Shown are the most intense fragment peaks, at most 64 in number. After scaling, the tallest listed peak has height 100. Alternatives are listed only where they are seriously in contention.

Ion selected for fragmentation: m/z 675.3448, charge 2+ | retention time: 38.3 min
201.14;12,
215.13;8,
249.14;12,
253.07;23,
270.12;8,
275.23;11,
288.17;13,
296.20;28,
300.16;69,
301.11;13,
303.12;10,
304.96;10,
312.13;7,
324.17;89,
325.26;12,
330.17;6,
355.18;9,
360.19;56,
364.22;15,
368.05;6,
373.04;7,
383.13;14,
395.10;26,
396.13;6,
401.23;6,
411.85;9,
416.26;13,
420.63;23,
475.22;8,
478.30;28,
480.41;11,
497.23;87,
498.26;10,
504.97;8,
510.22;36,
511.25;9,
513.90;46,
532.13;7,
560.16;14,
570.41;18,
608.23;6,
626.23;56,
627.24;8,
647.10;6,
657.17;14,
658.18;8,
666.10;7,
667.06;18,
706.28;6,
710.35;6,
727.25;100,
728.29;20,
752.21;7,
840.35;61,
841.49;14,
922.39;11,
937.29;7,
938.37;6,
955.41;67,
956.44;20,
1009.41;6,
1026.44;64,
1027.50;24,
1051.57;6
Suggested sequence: [Gln->pyro-Glu]-QVIADLTEHGQR (almost certain, 99%)
Formula: C57H92N18O20
Bond coverage: 9 of 11
Protein match: GTPase Obg (obg, P20964)
Position in protein: 102-113
Organism: Bacillus subtilis
Stretches of unproven order: Q1-V2, Q11-R12
Interpreted peaks:
a3: 296.20
y2: 303.12
b3: 324.17
y3: 360.19
y6++: 364.22
b4: 395.10
b4 iso1: 396.13
y7++: 420.63
y8++: 478.30
y4: 497.23
y4 iso1: 498.26
b5: 510.22
b5 iso1: 511.25
y9++: 513.90
y10++: 570.41
y5-H2O: 608.23
y5: 626.23
y5 iso1: 627.24
b7-H2O: 706.28
y6-NH3: 710.35
y6: 727.25
y6 iso1: 728.29
y7: 840.35
y7 iso1: 841.49
y8: 955.41
y8 iso1: 956.44
y9-NH3: 1009.41
y9: 1026.44
y9 iso1: 1027.50

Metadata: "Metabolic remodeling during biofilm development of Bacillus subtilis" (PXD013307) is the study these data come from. Material from Bacillus subtilis subsp. subtilis NCIB 3610 = ATCC 6051 = DSM 10 was analysed. Cell pellets lysed in 6 M guanidine HCl with heating, methanol precipitation, reduction/alkylation (TCEP/CAA) in urea, overnight trypsin digestion, Strata-X desalting; peptides analysed by nanoLC-MS/MS on Orbitrap instruments. Sample conditions: strain: NCIB 3610; material: pellicle biofilm cells; time: 32 h. The proteins were cleaved with trypsin. Fragmentation was done with HCD. The fragment scans are low resolution (about ±0.5 m/z).